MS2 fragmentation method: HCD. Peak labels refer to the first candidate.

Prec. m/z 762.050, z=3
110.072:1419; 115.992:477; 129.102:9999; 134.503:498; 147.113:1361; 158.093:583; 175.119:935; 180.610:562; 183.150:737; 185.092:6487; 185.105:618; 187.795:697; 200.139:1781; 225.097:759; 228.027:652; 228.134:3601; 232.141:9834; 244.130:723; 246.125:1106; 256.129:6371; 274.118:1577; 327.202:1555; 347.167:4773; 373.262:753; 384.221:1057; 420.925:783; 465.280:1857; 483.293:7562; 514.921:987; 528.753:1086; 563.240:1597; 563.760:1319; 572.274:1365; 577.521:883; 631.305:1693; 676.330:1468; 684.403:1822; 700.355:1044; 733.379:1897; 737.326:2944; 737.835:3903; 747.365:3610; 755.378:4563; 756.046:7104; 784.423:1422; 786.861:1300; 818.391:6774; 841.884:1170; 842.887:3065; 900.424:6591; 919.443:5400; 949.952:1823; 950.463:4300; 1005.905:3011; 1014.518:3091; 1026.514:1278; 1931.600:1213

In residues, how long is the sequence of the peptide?
22 residues in total.

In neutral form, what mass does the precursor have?
2283.128 Da, from (m/z − 1.00728) × 3.

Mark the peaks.
175.12 (y1 +R); 232.14 (y2 +G); 347.17 (y3 +D); 563.24 (y5 +TD); 676.33 (y6 +L); 747.37 (y7 +A); 818.39 (y8 +A); 919.44 (y9 +T); 528.75 (y10++ +H); 572.27 (y11++ +S); 737.33 (y15++); 786.86 (y16++ +V); 900.42 (y18++ +VQ); 949.95 (y19++ +V); 158.09 (y1-NH3); 563.76 (y11-NH3++); 841.88 (y17-H2O++); 185.09 (b3-NH3++); 756.05 (precursor-H2O+++); 200.14 (int(VQ-CO)); 225.10 (int(SH)); 228.13 (int(VQ)); 244.13 (int(TAA)); 327.20 (int(VVQ)); 110.07 (imm. H)

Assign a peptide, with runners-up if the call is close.
QEKVVQVSAGDSHTAALTDDGR (0.90)

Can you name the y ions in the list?
y1, y2, y3, y5, y6, y7, y8, y9, y10, y11, y15, y16, y18 and y19.

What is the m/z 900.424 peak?
That's y18++ at m/z 900.424, in other words the last 18 residues (VQVSAGDSHTAALTDDGR), charge 2+.